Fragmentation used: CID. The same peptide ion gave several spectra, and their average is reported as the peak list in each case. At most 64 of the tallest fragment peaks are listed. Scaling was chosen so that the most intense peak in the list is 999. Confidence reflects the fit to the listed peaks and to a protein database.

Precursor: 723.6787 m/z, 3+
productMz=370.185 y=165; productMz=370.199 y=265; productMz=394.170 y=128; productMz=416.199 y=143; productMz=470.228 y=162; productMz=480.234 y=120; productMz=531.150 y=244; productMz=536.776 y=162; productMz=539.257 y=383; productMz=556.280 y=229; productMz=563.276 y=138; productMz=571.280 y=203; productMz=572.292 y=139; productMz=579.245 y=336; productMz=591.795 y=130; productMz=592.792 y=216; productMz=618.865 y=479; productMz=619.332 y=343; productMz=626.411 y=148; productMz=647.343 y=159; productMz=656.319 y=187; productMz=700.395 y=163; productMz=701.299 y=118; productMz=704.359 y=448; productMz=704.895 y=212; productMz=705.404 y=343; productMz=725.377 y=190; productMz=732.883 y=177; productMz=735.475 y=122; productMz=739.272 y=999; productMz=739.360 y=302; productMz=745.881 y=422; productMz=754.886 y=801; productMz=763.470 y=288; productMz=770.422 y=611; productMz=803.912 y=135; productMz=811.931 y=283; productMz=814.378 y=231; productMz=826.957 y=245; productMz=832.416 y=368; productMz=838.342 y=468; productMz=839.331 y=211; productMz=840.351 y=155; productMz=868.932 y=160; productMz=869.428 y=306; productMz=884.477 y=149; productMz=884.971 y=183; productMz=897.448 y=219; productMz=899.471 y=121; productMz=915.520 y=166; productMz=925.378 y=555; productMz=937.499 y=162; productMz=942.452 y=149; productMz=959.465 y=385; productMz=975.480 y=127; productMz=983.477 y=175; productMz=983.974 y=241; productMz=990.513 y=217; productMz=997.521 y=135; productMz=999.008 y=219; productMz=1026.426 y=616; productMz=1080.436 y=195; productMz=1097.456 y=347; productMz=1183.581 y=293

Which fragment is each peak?
394.170 [y3], 579.245 [y5], 739.272 [y6], 838.342 [y7], 925.378 [y8], 1026.426 [y9], 1097.456 [y10], 370.199 [b3], 556.280 [b4], 959.465 [b7], 1080.436 [y10-NH3], 539.257 [b4-NH3], 814.378 [b6-NH3], 942.452 [b7-NH3]

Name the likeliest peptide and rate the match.
QLQWFQQIATSVC[+57.0215]GQSC[+57.0215]K (99%)